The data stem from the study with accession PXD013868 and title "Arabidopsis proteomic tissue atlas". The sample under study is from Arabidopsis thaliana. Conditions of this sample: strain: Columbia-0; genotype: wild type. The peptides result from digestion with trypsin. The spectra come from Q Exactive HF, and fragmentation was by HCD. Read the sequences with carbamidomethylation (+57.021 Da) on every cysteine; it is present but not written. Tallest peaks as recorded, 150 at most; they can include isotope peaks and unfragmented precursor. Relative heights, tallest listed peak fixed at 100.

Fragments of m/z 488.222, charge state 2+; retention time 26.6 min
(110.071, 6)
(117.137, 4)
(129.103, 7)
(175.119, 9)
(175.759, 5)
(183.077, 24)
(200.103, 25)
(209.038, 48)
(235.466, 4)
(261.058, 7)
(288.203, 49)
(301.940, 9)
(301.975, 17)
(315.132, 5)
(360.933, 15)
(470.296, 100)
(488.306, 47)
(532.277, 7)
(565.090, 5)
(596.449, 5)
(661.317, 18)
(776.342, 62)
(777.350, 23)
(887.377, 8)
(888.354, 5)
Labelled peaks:
175.119	y1+
288.203	y2+
532.277	y4+
661.317	y5+
776.342	y6+
200.103	b2+
315.132	b3+
887.377	y7-NH3+
183.077	b2-NH3+
777.350	y6+ iso1
ID: AQDEEDLR, very high
Modifications: none
Chemical formula: C38H62N12O18
Bond coverage: 5 of 7
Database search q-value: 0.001
Residues the ladder does not order: A1-Q2, E5-D6